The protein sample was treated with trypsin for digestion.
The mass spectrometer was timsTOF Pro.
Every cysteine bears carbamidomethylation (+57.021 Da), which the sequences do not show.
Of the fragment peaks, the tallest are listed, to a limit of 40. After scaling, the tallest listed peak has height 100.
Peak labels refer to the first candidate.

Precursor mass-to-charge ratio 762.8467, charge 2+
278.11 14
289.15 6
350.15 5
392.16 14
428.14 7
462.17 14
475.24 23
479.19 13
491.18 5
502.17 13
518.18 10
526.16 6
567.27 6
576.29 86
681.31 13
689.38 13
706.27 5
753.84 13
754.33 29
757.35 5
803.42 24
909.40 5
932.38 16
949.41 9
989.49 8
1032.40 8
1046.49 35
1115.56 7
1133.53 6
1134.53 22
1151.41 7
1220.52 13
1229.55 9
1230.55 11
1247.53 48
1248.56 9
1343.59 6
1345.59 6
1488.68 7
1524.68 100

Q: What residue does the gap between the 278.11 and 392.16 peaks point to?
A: The distance between the peaks is 114.05, which fits the residue mass of asparagine (N), 114.04.

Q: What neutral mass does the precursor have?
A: 1523.679 Da, from (m/z − 1.00728) × 2.

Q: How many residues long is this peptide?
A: Residue count: 13.

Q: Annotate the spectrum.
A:
y3: 475.24
y4: 576.29
y5: 689.38
y6: 803.42
y8: 989.49
y9: 1046.49
y10: 1133.53
y10^2: 567.27
y12^2: 681.31
b2: 278.11
b3: 392.16
b4: 479.19
b9: 949.41
y11-17: 1230.55
b4-17: 462.17
b9-17: 932.38
precursor-18^2: 753.84
precursor-17^2: 754.33
precursor: 1524.68

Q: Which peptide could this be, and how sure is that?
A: YNNSGGENITWNR
Probability correct: 99%

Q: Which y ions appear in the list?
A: y3, y4, y5, y6, y8, y9, y10 and y12.